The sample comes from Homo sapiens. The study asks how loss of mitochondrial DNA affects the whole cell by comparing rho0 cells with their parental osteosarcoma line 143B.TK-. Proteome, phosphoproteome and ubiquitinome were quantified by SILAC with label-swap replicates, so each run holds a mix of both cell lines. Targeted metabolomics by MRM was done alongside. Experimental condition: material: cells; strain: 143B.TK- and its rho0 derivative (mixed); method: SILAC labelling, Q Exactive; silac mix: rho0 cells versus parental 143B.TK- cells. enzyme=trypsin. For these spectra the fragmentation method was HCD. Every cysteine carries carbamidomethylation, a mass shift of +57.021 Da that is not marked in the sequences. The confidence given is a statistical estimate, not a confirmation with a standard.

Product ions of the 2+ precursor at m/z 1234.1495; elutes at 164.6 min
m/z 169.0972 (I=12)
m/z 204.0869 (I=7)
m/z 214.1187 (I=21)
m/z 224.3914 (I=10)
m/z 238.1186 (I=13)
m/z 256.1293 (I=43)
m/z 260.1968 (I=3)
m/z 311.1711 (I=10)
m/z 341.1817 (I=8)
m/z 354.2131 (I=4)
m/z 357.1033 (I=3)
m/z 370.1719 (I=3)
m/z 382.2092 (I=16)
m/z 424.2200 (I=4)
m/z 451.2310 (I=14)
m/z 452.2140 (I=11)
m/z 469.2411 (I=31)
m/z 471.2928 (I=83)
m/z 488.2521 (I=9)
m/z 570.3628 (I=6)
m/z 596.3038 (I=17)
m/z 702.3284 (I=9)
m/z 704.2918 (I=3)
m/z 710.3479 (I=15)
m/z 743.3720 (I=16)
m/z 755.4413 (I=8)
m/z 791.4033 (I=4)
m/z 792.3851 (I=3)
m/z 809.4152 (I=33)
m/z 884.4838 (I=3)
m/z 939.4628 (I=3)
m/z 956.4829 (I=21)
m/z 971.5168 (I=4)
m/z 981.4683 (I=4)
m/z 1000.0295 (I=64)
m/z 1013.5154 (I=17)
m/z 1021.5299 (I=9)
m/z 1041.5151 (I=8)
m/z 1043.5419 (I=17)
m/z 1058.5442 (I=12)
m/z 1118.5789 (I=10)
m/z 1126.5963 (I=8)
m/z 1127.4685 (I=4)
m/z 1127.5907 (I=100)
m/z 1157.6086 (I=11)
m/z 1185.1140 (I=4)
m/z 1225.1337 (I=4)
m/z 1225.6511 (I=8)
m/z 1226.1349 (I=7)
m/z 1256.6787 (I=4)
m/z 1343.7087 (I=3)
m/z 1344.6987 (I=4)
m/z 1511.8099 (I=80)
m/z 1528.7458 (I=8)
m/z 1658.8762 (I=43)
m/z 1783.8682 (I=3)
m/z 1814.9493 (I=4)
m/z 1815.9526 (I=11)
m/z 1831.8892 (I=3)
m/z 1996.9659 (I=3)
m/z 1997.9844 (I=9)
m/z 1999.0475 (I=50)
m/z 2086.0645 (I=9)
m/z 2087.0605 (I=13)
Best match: VNPASPSGVFPASVVSSEGQVPNLK - 99%
Modifications: none
Chemical formula: C109H175N29O36
Error: +3.6 ppm
Matched intensity: 83%
Cleavages seen: 18 of 24
Protein's organism: Homo sapiens
Observed mass: 2466.284 Da
Order not shown by the fragments: V1-N2, P6-S7, P11-A12, G19-Q20, P22-N23, L24-K25
Ions assigned:
m/z 169.0972 (I=12) "internal PA"
m/z 204.0869 (I=7) "unknown"
m/z 214.1187 (I=21) "b(2)"
m/z 224.3914 (I=10) "unknown"
m/z 238.1186 (I=13) "internal PAS-H2O"
m/z 256.1293 (I=43) "internal PAS"
m/z 260.1968 (I=3) "y(2)"
m/z 311.1711 (I=10) "b(3)"
m/z 341.1817 (I=8) "internal PSGV"
m/z 354.2131 (I=4) "a(4)"
m/z 357.1033 (I=3) "unknown"
m/z 370.1719 (I=3) "internal NPAS"
m/z 382.2092 (I=16) "b(4)"
m/z 424.2200 (I=4) "unknown"
m/z 451.2310 (I=14) "b(5)-H2O"
m/z 452.2140 (I=11) "b(5)-NH3"
m/z 469.2411 (I=31) "b(5)"
m/z 471.2928 (I=83) "y(4)"
m/z 488.2521 (I=9) "internal PSGVF"
m/z 570.3628 (I=6) "y(5)"
m/z 596.3038 (I=17) "unknown"
m/z 702.3284 (I=9) "unknown"
m/z 704.2918 (I=3) "unknown"
m/z 710.3479 (I=15) "b(8)"
m/z 743.3720 (I=16) "unknown"
m/z 755.4413 (I=8) "y(7)"
m/z 791.4033 (I=4) "b(9)-H2O"
m/z 792.3851 (I=3) "b(9)-NH3"
m/z 809.4152 (I=33) "b(9)"
m/z 884.4838 (I=3) "y(8)"
m/z 939.4628 (I=3) "b(10)-NH3"
m/z 956.4829 (I=21) "b(10)"
m/z 971.5168 (I=4) "y(9)"
m/z 981.4683 (I=4) "unknown"
m/z 1000.0295 (I=64) "y(20)^2"
m/z 1013.5154 (I=17) "unknown"
m/z 1021.5299 (I=9) "unknown"
m/z 1041.5151 (I=8) "y(10)-NH3"
m/z 1043.5419 (I=17) "y(21)^2"
m/z 1058.5442 (I=12) "y(10)"
m/z 1118.5789 (I=10) "y(23)-H2O^2"
m/z 1126.5963 (I=8) "unknown"
m/z 1127.4685 (I=4) "unknown"
m/z 1127.5907 (I=100) "y(23)^2"
m/z 1157.6086 (I=11) "y(11)"
m/z 1185.1140 (I=4) "unknown"
m/z 1225.1337 (I=4) "precursor-H2O^2"
m/z 1225.6511 (I=8) "unknown"
m/z 1226.1349 (I=7) "unknown"
m/z 1256.6787 (I=4) "y(12)"
m/z 1343.7087 (I=3) "y(13)"
m/z 1344.6987 (I=4) "unknown"
m/z 1511.8099 (I=80) "y(15)"
m/z 1528.7458 (I=8) "unknown"
m/z 1658.8762 (I=43) "y(16)"
m/z 1783.8682 (I=3) "unknown"
m/z 1814.9493 (I=4) "y(18)"
m/z 1815.9526 (I=11) "unknown"
m/z 1831.8892 (I=3) "unknown"
m/z 1996.9659 (I=3) "unknown"
m/z 1997.9844 (I=9) "unknown"
m/z 1999.0475 (I=50) "y(20)"
m/z 2086.0645 (I=9) "y(21)"
m/z 2087.0605 (I=13) "y(21) iso1"